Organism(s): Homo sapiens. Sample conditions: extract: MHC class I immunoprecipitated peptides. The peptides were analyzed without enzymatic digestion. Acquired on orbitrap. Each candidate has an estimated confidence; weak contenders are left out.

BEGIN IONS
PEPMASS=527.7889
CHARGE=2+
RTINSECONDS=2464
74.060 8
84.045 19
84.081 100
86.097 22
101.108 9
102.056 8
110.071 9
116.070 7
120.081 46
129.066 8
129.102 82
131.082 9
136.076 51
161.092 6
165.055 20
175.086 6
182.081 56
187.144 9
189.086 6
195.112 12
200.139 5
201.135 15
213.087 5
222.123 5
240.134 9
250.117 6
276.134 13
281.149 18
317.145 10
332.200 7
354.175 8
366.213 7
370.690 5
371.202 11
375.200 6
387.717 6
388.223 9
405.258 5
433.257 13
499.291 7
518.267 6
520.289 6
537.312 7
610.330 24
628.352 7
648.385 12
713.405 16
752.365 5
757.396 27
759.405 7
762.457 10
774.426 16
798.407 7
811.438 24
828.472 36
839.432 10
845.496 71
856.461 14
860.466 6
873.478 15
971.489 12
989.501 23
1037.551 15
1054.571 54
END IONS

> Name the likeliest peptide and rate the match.
KQNKFQVY
How sure: confident, 99%
Could also be: none close

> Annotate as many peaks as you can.
imm. Q-NH3 84.05, imm. K-NH3 84.08, a1+ 101.11, imm. F 120.08, imm. Y 136.08, y1+ 182.08, b2-NH3+ 240.13, y2+ 281.15, b3-NH3+ 354.18, b3+ 371.20, int FQV 375.20, b6++ 387.72, b4+ 499.29, int QNKF 518.27, b5-H2O+ 628.35, b6-NH3+ 757.40, b6+ 774.43, y6+ 798.41, a7+ 845.50, b7-NH3+ 856.46, b7+ 873.48, p+ 1054.57

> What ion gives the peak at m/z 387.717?
Peak at m/z 387.717, assigned b6++: the first 6 residues (KQNKFQ), charge 2+.

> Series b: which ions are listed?
b3, b4, b6 and b7.

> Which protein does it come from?
DNA-directed RNA polymerase I subunit RPA1 (POLR1A, O95602), residues 1308 to 1315.